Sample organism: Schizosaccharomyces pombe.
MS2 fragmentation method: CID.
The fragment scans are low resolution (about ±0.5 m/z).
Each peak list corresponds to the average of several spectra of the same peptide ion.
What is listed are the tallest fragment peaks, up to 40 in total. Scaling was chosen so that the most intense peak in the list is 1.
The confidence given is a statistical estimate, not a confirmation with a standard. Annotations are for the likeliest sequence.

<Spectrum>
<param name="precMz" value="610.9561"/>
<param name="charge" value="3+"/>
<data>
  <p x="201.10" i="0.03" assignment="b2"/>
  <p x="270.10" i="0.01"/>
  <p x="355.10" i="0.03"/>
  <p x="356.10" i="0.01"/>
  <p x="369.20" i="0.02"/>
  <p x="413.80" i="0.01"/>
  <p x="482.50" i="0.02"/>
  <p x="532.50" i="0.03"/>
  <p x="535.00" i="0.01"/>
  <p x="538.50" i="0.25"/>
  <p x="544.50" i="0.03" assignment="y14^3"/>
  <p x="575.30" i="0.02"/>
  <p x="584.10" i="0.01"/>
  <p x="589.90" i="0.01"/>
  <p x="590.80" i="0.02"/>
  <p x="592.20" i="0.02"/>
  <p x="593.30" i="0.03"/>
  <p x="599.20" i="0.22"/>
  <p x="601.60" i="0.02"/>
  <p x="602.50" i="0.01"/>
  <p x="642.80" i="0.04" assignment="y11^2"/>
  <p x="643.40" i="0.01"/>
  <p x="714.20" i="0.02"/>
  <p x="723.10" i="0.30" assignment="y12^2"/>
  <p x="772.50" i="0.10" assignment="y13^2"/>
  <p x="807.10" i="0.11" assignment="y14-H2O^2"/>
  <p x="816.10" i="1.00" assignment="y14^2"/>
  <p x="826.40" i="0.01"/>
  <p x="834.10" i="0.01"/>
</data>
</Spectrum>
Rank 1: AESVC[+57.0215]TDIESNLDIHK
ID confidence: fairly high
Molecular formula: C75H123N21O30S
Calculated monoisotopic mass: 1829.8465 Da
Share of listed intensity explained: 67%
Source protein: Iron-sulfur cluster biogenesis chaperone, mitochondrial (ssc1, P22774)
Residues: 582-597
Protein's organism: Schizosaccharomyces pombe
Residues the ladder does not order: A1-E2, T6-K16